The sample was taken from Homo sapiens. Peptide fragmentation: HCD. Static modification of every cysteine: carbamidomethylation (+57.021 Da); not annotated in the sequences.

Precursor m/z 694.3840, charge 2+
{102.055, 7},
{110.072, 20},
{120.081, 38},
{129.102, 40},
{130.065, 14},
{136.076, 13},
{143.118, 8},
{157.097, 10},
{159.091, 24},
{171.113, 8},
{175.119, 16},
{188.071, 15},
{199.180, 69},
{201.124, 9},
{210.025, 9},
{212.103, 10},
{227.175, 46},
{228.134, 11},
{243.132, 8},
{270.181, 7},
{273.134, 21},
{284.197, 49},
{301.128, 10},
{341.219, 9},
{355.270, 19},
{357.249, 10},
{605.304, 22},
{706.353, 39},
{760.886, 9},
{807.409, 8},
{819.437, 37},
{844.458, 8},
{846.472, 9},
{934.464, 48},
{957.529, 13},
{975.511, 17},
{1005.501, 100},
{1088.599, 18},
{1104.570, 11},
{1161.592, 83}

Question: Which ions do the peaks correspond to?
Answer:
175.119: y1
605.304: y5
706.353: y6
819.437: y7
934.464: y8
1005.501: y9
1104.570: y10
1161.592: y11
227.175: b2
284.197: b3
199.180: a2
129.102: internal GV-CO
143.118: internal LG-CO
157.097: internal GV
171.113: internal LG
228.134: internal GVA
243.132: internal EL
270.181: internal LGV
341.219: internal LGVA
102.055: imm E

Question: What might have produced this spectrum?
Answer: LLGVADLTGELMR - 99%

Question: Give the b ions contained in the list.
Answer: b2 and b3.

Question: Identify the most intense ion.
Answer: The ion at m/z 1005.501 is y9, corresponding to the last 9 residues (ADLTGELMR), charge 1+.